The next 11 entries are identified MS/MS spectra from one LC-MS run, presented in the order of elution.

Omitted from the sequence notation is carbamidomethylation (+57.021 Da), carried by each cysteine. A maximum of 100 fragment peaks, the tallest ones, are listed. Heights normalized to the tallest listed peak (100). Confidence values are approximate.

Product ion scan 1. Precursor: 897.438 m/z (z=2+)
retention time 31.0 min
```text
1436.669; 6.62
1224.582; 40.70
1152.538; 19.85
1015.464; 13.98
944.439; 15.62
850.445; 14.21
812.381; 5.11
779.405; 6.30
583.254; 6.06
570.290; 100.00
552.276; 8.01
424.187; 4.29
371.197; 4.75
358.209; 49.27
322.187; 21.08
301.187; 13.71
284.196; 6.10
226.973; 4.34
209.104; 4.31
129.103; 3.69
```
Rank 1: GLIEASAHATSADPDGPGK
Match probability: 0.90
Close rivals: none in contention
Calculated mass: 1792.8592 Da | Backbone bonds with an ion: 8 of 18 | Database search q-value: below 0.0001 | Measured neutral mass: 1792.861 Da
Matched peaks:
301.187: y3
358.209: y4
570.290: y6
944.439: y10
1015.464: y11
1152.538: y12
812.381: y17^2
284.196: b3
779.405: b8
850.445: b9
1224.582: b13
1436.669: b15
129.103: y1-H2O
552.276: y6-H2O
209.104: internal AH

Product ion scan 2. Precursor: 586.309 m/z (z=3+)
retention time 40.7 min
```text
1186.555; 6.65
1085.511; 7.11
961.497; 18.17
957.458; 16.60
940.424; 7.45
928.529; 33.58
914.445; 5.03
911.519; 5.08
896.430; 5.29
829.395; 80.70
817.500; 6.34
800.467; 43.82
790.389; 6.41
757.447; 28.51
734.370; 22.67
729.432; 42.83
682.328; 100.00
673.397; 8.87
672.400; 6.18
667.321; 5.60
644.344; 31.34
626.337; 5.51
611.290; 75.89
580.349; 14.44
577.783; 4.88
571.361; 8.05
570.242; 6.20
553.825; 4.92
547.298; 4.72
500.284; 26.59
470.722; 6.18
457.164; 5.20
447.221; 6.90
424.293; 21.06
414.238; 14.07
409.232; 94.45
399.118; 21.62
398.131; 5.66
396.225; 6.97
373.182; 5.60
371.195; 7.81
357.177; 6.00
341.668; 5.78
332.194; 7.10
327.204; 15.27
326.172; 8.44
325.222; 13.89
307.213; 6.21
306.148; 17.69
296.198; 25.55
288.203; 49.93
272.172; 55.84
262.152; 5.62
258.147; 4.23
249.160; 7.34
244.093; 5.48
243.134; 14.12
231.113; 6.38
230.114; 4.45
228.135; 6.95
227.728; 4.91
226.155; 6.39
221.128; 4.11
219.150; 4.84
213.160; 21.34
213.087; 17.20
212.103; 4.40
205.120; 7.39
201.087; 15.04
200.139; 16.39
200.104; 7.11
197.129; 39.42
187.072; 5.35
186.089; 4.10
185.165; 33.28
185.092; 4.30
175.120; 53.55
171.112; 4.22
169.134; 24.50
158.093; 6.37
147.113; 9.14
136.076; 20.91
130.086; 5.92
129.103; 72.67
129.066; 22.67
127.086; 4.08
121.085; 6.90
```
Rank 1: KPVVFTGAQFASDHPR
Match probability: 0.99
Close rivals: none in contention
Calculated mass: 1755.9057 Da | Backbone bonds with an ion: 13 of 15 | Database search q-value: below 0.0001 | Measured neutral mass: 1755.905 Da
Matched peaks:
175.120: y1
272.172: y2
409.232: y3
205.120: y3^2
611.290: y5
306.148: y5^2
682.328: y6
341.668: y6^2
829.395: y7
957.458: y8
1085.511: y10
1186.555: y11
667.321: y12^2
226.155: b2
325.222: b3
424.293: b4
571.361: b5
672.400: b6
729.432: b7
800.467: b8
928.529: b9
158.093: y1-NH3
940.424: y8-NH3
470.722: y8-NH3^2
307.213: b3-H2O
734.370: b14-H2O^2
129.066: internal GA
169.134: internal PV-CO
197.129: internal PV
200.104: internal AQ
212.103: internal TGA-H2O
230.114: internal TGA
296.198: internal PVV

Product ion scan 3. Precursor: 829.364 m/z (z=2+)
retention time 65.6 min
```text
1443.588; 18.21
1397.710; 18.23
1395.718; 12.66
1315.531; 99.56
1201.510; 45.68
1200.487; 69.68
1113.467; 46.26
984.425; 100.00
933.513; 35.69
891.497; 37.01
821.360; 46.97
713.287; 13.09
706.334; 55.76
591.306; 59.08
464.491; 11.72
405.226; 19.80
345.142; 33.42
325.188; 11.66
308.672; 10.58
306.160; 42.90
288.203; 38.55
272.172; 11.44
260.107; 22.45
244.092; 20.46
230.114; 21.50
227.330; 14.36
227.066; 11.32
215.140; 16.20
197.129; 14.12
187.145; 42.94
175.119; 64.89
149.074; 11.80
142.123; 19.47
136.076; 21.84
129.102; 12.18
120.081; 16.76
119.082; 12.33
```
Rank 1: ITQDSEYDDWVMR
Match probability: 0.99
Close rivals: none in contention
Calculated mass: 1656.7090 Da | Backbone bonds with an ion: 11 of 12 | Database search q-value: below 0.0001 | Measured neutral mass: 1656.713 Da
Matched peaks:
175.119: y1
306.160: y2
405.226: y3
591.306: y4
706.334: y5
821.360: y6
984.425: y7
1113.467: y8
1200.487: y9
1315.531: y10
1443.588: y11
215.140: b2
713.287: y11-H2O^2
197.129: b2-H2O
325.188: b3-H2O
187.145: a2
230.114: internal TQ
244.092: internal QD
345.142: internal TQD
136.076: immonium Y

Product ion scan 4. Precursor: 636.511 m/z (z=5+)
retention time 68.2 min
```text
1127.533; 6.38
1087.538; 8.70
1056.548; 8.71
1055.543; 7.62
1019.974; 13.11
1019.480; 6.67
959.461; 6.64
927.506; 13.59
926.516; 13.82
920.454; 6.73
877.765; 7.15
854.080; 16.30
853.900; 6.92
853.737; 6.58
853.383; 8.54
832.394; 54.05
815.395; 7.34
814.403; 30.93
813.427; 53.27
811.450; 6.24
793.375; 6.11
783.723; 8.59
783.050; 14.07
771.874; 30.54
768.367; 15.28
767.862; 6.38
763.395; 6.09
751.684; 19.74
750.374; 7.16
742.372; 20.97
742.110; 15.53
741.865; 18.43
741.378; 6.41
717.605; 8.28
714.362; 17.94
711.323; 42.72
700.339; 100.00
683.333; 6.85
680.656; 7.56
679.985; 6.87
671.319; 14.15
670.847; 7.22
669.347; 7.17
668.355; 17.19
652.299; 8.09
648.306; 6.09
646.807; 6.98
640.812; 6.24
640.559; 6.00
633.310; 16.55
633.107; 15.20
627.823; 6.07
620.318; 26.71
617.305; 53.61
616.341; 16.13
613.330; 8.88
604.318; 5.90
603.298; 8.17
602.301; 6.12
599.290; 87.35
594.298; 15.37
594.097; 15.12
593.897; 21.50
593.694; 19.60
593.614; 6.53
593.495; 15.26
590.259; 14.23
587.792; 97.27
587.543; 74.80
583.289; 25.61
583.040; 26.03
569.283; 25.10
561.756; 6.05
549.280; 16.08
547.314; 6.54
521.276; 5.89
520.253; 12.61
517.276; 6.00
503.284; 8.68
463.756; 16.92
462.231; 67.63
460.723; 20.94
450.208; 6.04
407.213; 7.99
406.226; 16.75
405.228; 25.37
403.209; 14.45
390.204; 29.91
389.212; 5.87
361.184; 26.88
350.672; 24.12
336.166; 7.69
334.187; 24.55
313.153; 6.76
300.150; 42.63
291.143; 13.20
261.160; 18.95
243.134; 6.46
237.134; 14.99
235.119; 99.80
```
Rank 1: NTPHVAPDWRPEVHDSDGLEILTHTGER
Match probability: 0.99
Close rivals: none in contention
Calculated mass: 3177.5228 Da | Backbone bonds with an ion: 19 of 27 | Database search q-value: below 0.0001 | Measured neutral mass: 3177.519 Da
Matched peaks:
361.184: y3
462.231: y4
599.290: y5
300.150: y5^2
700.339: y6
350.672: y6^2
813.427: y7
407.213: y7^2
926.516: y8
463.756: y8^2
1055.543: y9
613.330: y11^2
670.847: y12^2
714.362: y13^2
771.874: y14^2
783.050: y20^3
853.737: y22^3
593.495: y26^5
313.153: b3
450.208: b4
549.280: b5
620.318: b6
832.394: b8
587.792: b10^2
750.374: b13^2
751.684: b20^3
291.143: y5-H2O^2
604.318: y11-H2O^2
602.301: b6-H2O
603.298: b6-NH3
741.378: b13-H2O^2
741.865: b13-NH3^2
633.107: precursor-NH3^5
235.119: internal PH
237.134: internal HV
243.134: internal LE
334.187: internal PHV
336.166: internal TPH
405.228: internal PHVA
569.283: internal WRPE
617.305: internal PHVAPD
593.694: y26^5 iso1
593.897: y26^5 iso2
594.097: y26^5 iso3
633.310: precursor-NH3^5 iso1
742.372: b13-NH3^2 iso1
1056.548: y9 iso1

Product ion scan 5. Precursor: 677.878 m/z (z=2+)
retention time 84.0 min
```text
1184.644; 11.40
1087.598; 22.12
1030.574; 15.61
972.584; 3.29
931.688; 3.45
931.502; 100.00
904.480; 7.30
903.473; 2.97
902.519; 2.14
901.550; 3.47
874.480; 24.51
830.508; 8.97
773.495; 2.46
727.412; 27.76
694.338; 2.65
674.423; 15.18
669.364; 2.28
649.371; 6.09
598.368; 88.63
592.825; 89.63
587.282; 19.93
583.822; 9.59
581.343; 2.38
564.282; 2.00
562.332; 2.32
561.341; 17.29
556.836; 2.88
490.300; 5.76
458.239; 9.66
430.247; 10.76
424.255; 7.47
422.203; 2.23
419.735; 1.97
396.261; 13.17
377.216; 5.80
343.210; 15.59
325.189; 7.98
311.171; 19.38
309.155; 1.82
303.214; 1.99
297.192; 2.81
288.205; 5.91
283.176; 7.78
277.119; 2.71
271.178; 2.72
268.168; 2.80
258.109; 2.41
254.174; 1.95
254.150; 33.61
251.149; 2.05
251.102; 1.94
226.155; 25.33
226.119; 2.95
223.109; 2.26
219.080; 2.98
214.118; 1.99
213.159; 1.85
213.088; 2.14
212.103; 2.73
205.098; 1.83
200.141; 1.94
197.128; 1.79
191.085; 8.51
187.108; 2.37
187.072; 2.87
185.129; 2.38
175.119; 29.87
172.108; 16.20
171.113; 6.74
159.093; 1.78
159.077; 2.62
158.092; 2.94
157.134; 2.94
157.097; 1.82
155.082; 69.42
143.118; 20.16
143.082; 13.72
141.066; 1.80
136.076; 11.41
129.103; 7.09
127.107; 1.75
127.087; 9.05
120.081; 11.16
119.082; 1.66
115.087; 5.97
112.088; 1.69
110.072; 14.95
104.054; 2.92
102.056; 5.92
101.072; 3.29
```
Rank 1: GLPGVGFEPGGVLR
Match probability: 0.99
Close rivals: none in contention
Calculated mass: 1353.7405 Da | Backbone bonds with an ion: 10 of 13 | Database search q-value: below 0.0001 | Measured neutral mass: 1353.741 Da
Matched peaks:
175.119: y1
288.205: y2
598.368: y6
727.412: y7
874.480: y8
931.502: y9
1030.574: y10
1087.598: y11
1184.644: y12
592.825: y12^2
649.371: y13^2
171.113: b2
268.168: b3
325.189: b4
424.255: b5
158.092: y1-NH3
271.178: y2-NH3
581.343: y6-NH3
583.822: y12-H2O^2
143.118: a2
297.192: a4
396.261: a5
669.364: precursor-NH3^2
127.087: internal PG-CO
129.103: internal GV-CO
155.082: internal PG
157.097: internal GV
205.098: internal GF
212.103: internal PGG
213.159: internal VL
214.118: internal GVG
254.150: internal PGV
277.119: internal FE
311.171: internal PGVG
458.239: internal PGVGF
587.282: internal PGVGFE
102.056: immonium E
112.088: immonium R-NH3
120.081: immonium F

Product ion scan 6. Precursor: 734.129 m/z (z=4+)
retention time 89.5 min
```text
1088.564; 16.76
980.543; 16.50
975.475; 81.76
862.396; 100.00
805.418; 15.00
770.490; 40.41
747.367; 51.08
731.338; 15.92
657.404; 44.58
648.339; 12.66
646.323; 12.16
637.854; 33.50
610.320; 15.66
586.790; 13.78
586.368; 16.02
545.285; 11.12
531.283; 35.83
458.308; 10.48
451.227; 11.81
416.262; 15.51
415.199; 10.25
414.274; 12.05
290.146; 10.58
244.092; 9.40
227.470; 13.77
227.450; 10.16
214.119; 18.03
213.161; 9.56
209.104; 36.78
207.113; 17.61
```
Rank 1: HAELIGDGELHLKPSFTILDTDDQIR
Match probability: 0.90
Close rivals: none in contention
Calculated mass: 2932.4931 Da | Backbone bonds with an ion: 10 of 25 | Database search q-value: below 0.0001 | Measured neutral mass: 2932.487 Da
Matched peaks:
416.262: y3
531.283: y4
646.323: y5
747.367: y6
862.396: y7
975.475: y8
1088.564: y9
209.104: b2
451.227: b4
586.790: b11^2
244.092: internal DQ

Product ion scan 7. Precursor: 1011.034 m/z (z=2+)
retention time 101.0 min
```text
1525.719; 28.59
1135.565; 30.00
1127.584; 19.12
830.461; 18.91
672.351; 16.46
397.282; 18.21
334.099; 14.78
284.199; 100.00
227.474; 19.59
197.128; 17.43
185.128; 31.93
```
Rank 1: LAVLVNEFGTM[Oxidation]GVDGEILK
Match probability: 0.90
Close rivals: none in contention
Calculated mass: 2020.0551 Da | Backbone bonds with an ion: 6 of 18 | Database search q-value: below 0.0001 | Measured neutral mass: 2020.053 Da
Matched peaks:
830.461: y8
1135.565: y11
1525.719: y14
185.128: b2
284.199: b3
397.282: b4

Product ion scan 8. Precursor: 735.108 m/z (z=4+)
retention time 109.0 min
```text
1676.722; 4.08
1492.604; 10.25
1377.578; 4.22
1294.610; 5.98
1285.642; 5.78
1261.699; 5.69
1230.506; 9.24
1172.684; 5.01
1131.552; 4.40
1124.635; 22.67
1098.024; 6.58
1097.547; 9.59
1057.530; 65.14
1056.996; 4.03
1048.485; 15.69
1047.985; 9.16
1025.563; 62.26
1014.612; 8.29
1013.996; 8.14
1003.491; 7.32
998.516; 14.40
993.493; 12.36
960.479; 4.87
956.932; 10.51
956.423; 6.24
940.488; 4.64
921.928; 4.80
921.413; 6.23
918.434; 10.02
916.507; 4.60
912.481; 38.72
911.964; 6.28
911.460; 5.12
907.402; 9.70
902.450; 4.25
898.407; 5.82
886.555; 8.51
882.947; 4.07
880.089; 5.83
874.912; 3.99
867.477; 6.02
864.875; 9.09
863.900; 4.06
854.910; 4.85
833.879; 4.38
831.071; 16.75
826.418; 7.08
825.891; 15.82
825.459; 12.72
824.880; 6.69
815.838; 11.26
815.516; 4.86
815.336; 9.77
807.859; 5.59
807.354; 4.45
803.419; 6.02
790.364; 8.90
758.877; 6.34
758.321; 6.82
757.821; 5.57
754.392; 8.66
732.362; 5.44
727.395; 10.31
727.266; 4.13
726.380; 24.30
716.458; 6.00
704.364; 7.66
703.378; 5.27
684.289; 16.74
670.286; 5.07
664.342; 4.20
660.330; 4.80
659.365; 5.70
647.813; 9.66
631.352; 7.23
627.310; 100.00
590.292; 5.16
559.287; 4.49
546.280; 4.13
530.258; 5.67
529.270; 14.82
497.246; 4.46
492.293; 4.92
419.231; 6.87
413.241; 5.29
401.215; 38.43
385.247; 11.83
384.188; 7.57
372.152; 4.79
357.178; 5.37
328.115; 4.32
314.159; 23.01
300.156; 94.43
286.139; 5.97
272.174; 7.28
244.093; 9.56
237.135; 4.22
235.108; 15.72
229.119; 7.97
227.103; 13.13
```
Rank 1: ALDFPDDHFDTVTAMHVLSVVPEPER
Match probability: 0.99
Close rivals: none in contention
Calculated mass: 2936.4015 Da | Backbone bonds with an ion: 13 of 25 | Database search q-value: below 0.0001 | Measured neutral mass: 2936.403 Da
Matched peaks:
401.215: y3
530.258: y4
627.310: y5
314.159: y5^2
726.380: y6
912.481: y8
1025.563: y9
1124.635: y10
1261.699: y11
631.352: y11^2
940.488: y17^2
831.071: y22^3
880.089: y23^3
918.434: y24^3
300.156: b3
1676.722: b15
907.402: b16^2
956.932: b17^2
1056.996: b19^2
384.188: y3-NH3
1131.552: y20-NH3^2
1047.985: b19-H2O^2
227.103: internal PE
229.119: internal LD
237.135: internal HV
328.115: internal PDD
727.266: internal PDDHFD
1048.485: b19-H2O^2 iso1

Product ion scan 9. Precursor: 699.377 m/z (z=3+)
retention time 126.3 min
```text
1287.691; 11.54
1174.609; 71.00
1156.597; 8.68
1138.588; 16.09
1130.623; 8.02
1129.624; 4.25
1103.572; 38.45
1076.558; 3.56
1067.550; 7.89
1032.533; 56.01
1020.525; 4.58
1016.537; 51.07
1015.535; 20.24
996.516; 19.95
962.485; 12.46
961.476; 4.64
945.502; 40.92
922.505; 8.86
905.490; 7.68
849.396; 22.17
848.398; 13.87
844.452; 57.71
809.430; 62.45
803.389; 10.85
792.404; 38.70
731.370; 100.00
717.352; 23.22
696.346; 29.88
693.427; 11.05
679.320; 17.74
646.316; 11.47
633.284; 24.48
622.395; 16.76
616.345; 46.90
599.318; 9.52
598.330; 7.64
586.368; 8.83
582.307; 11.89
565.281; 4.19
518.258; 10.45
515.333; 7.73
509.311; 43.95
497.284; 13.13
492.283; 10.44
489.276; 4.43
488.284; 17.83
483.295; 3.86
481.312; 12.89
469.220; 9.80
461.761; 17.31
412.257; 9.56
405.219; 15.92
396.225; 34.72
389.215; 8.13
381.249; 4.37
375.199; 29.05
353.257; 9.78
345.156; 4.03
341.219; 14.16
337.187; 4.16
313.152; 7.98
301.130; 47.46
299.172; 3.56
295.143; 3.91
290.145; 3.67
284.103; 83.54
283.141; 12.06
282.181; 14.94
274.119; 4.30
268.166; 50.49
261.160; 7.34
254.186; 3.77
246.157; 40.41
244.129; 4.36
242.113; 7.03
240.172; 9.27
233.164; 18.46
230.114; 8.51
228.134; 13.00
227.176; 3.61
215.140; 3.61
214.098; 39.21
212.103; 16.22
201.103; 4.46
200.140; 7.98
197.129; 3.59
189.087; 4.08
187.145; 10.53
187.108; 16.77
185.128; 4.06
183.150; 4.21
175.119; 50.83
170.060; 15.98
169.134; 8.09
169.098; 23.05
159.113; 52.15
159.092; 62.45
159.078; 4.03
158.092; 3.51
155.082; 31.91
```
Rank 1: WNPAINLIAASTIDQIEAR
Match probability: 0.99
Close rivals: none in contention
Calculated mass: 2095.1062 Da | Backbone bonds with an ion: 16 of 18 | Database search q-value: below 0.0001 | Measured neutral mass: 2095.109 Da
Matched peaks:
175.119: y1
246.157: y2
375.199: y3
488.284: y4
616.345: y5
731.370: y6
844.452: y7
945.502: y8
1032.533: y9
1103.572: y10
1174.609: y11
1287.691: y12
301.130: b2
469.220: b4
582.307: b5
696.346: b6
809.430: b7
158.092: y1-NH3
598.330: y5-H2O
599.318: y5-NH3
1156.597: y11-H2O
284.103: b2-NH3
565.281: b5-NH3
679.320: b6-NH3
792.404: b7-NH3
905.490: b8-NH3
159.078: internal AS
169.098: internal PA
185.128: internal AI
187.145: internal TI-CO
189.087: internal ST
197.129: internal TI-H2O
200.140: internal IN-CO
212.103: internal NP
215.140: internal TI
227.176: internal LI
228.134: internal IN
230.114: internal AAS
282.181: internal PAI
283.141: internal NPA
299.172: internal AIN
341.219: internal INL
396.225: internal NPAI
412.257: internal AINL
509.311: internal PAINL
622.395: internal PAINLI
159.092: immonium W

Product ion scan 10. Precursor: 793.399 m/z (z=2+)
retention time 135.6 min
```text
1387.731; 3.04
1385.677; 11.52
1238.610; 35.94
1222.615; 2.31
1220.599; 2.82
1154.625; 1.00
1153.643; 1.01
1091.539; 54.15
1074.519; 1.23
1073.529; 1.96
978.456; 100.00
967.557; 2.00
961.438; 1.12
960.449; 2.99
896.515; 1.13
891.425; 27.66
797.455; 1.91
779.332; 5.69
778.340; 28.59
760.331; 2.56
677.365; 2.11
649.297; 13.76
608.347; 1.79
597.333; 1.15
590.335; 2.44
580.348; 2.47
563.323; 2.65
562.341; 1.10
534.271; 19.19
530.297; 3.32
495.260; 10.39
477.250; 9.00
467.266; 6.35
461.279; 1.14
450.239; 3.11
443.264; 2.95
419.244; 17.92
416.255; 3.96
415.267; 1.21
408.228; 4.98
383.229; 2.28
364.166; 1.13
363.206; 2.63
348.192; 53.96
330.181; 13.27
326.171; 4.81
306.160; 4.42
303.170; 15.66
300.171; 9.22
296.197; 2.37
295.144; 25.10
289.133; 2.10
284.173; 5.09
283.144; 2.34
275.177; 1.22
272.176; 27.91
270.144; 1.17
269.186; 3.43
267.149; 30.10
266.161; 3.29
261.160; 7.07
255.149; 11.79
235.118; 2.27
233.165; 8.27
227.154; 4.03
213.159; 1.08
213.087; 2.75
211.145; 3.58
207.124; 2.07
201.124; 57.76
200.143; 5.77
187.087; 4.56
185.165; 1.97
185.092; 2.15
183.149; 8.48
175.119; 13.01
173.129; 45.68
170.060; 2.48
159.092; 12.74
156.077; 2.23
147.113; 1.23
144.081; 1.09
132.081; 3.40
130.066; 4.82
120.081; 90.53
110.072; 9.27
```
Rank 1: SLFFLSLEDDLMR
Match probability: 0.99
Close rivals: none in contention
Calculated mass: 1584.7858 Da | Backbone bonds with an ion: 11 of 12 | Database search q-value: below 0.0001 | Measured neutral mass: 1584.783 Da
Matched peaks:
175.119: y1
306.160: y2
419.244: y3
534.271: y4
649.297: y5
778.340: y6
891.425: y7
978.456: y8
1091.539: y9
1238.610: y10
1385.677: y11
201.124: b2
348.192: b3
495.260: b4
608.347: b5
289.133: y2-NH3
760.331: y6-H2O
960.449: y8-H2O
961.438: y8-NH3
1073.529: y9-H2O
1074.519: y9-NH3
1220.599: y10-H2O
330.181: b3-H2O
477.250: b4-H2O
590.335: b5-H2O
677.365: b6-H2O
173.129: a2
467.266: a4
580.348: a5
233.165: internal LF-CO
261.160: internal LF
267.149: internal FF-CO
295.144: internal FF
408.228: internal LFF
461.279: internal FLSL
120.081: immonium F

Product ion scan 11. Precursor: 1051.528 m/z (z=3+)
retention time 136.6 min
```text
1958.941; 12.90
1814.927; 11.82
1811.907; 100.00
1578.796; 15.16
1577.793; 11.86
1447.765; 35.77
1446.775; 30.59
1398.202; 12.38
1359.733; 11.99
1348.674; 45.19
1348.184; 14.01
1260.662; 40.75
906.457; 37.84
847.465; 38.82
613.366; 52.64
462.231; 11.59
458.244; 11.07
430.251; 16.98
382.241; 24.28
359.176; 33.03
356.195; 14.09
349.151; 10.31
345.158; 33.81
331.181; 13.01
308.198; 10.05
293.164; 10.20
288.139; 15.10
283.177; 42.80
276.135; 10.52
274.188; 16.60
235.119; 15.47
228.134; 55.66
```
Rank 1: GIGMVFQNYALFPHMSVGENLSFPLEVR
Match probability: 0.90
Close rivals: none in contention
Calculated mass: 3151.5623 Da | Backbone bonds with an ion: 11 of 27 | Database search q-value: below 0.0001 | Measured neutral mass: 3151.562 Da
Matched peaks:
274.188: y2
613.366: y5
847.465: y7
1260.662: y11
1359.733: y12
1446.775: y13
1577.793: y14
1811.907: y16
906.457: y16^2
1348.184: y23^2
228.134: b3
359.176: b4
458.244: b5
331.181: a4
430.251: a5
235.119: internal PH
276.135: internal FQ
288.139: internal GMV
349.151: internal NYA
1578.796: y14 iso1

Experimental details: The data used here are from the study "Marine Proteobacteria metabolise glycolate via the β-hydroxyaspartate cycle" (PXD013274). Organism: Paracoccus denitrificans PD1222. Mid-exponential cells in minimal medium with succinate or glycolate; SDS lysis with heat and sonication, TCEP reduction, iodoacetamide alkylation, SP3 cleanup, trypsin digestion, C18 desalting; LC-MS/MS on Q Exactive. Sample details: strain: PD1222; material: cells; time: mid-exponential phase; extract: SDS lysate, tryptic peptides (SP3). The proteins were cleaved with trypsin. Acquired on Q Exactive.